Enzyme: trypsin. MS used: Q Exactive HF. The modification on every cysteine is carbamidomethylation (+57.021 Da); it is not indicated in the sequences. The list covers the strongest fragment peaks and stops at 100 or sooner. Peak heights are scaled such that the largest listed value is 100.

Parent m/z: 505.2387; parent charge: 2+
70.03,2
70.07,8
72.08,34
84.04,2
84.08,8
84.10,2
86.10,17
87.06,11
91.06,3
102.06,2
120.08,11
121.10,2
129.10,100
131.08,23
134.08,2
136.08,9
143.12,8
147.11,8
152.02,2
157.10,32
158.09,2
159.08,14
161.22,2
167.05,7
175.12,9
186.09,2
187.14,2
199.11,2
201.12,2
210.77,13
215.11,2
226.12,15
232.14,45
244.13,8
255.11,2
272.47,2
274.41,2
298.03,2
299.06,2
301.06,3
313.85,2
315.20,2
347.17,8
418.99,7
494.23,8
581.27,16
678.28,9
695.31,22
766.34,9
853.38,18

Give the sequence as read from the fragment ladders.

From precursor m/z 505.2387 and charge 2+, the neutral mass comes to 1008.463 Da.

y ions in order from the C-terminus, measured from water plus a proton (19.018):
y1 175.12: +156.10 = R
y2 232.14: +57.02 = G
y3 347.17: +115.03 = D
y4 494.23: +147.06 = F
y5 581.27: +87.04 = S
y6 695.31: +114.04 = N
y7 766.34: +71.03 = A
y8 853.38: +87.04 = S
What remains between the final y ion and the whole peptide (MH+)? 156.09 = a mass that would fit R, or G + V

b series, N-terminal end first, starting from the mass of a proton (1.007):
b? 157.10: +156.09 = a mass that would fit R, or G + V
b? 244.13: +87.03 = S

Reading, N- to C-terminus: [gap 156.09]SANSFDGR (unresolved stretches are given as masses).

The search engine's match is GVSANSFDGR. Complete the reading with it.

156.09: GV, 156.090 by calculation
Calculated mass 1008.462 Da; observed 1008.463 Da.

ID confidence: confident, 99%
Fragment assignments: 175.12 is y1 +R | 232.14 is y2 +G | 347.17 is y3 +D | 494.23 is y4 +F | 581.27 is y5 +S | 695.31 is y6 +N | 766.34 is y7 +A | 853.38 is y8 +S | 157.10 is b2 +GV | 244.13 is b3 +S | 158.09 is y1-NH3 | 215.11 is y2-NH3 | 678.28 is y6-NH3 | 226.12 is b3-H2O | 129.10 is a2 | 131.08 is int SA-CO | 159.08 is int SA | 186.09 is int AN | 72.08 is immonium V | 87.06 is immonium N | 120.08 is immonium F